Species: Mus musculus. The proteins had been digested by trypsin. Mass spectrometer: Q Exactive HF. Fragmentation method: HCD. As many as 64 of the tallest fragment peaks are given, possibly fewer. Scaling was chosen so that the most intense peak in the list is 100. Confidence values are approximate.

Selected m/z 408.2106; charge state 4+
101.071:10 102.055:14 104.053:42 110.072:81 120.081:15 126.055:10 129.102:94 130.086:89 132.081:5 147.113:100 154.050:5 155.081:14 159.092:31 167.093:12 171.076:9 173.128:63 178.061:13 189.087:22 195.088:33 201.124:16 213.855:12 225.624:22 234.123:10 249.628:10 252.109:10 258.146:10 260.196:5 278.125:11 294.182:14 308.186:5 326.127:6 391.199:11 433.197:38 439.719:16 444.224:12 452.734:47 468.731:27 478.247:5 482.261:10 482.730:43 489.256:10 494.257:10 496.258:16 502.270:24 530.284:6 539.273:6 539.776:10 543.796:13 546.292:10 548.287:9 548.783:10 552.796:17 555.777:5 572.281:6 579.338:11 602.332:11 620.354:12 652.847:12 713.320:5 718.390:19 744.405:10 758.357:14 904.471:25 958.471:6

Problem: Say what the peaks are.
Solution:
y1 147.113
y6 718.390
y7 904.471
y7²⁺ 452.734
y8²⁺ 502.270
y9²⁺ 552.796
y10²⁺ 602.332
y11²⁺ 652.847
b3 326.127
y1-H2O 129.102
y1-NH3 130.086
y2-H2O 258.146
y7-NH3²⁺ 444.224
y9-H2O²⁺ 543.796
internal GH-CO 167.093
internal TV-CO 173.128
internal GH 195.088
internal TV 201.124
immonium E 102.055
immonium M 104.053
immonium H 110.072
immonium W 159.092

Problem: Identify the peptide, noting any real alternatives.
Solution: MGHTVTVWNRTAEK
How sure: very high
Other contenders: none found

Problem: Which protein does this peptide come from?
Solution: Cytokine-like nuclear factor N-PAC (Glyr1, Q922P9), residues 288 to 301.

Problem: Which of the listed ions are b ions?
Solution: b3.

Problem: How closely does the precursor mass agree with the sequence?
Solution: Taking 408.2096 as the calculated m/z, the error equals +2.4 ppm.

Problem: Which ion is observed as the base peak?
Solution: m/z 147.113, ion y1, the last residue (K), charge 1+.